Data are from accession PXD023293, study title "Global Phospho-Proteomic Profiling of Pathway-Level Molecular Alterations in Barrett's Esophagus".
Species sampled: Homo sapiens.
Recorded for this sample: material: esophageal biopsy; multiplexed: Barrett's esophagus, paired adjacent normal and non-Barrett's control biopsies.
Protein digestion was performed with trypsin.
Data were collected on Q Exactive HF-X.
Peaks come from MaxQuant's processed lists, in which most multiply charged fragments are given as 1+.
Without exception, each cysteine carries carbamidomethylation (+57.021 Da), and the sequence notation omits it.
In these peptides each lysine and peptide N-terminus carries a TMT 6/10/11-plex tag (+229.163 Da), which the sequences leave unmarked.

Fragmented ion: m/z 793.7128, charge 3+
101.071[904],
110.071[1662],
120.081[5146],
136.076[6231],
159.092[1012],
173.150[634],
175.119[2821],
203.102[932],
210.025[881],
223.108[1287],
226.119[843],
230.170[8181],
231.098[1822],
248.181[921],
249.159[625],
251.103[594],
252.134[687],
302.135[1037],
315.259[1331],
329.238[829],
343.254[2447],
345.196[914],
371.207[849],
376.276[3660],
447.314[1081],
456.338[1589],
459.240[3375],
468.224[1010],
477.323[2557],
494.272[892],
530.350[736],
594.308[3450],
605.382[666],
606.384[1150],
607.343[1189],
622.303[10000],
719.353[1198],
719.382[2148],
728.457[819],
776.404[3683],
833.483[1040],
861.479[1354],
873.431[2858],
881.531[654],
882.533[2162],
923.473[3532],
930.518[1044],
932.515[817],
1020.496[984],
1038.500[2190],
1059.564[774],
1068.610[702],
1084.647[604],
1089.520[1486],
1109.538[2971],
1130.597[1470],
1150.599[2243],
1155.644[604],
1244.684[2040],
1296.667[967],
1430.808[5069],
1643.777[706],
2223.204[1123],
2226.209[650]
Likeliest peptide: DNYPPGFSYADFGPQFTAR, confident
Share of listed intensity explained: 55% | Organism: Homo sapiens
Fragment ions: 622.30: b3; 230.17: tag ion; 136.08: Y immonium; 120.08: F immonium; 776.40: y7; 923.47: y8; 594.31: a3; 459.24: b2; 1109.54: y10; 873.43: b6; 175.12: y1; 1038.50: y9; 719.38: y6; 1089.52: b8-H2O; 223.11: int(SY-CO); 719.35: b4; 1020.50: b7; 345.20: b1; 101.07: Q immonium; 494.27: y4; 226.12: int(PQ); 252.13: int(PPG); 251.10: int(SY)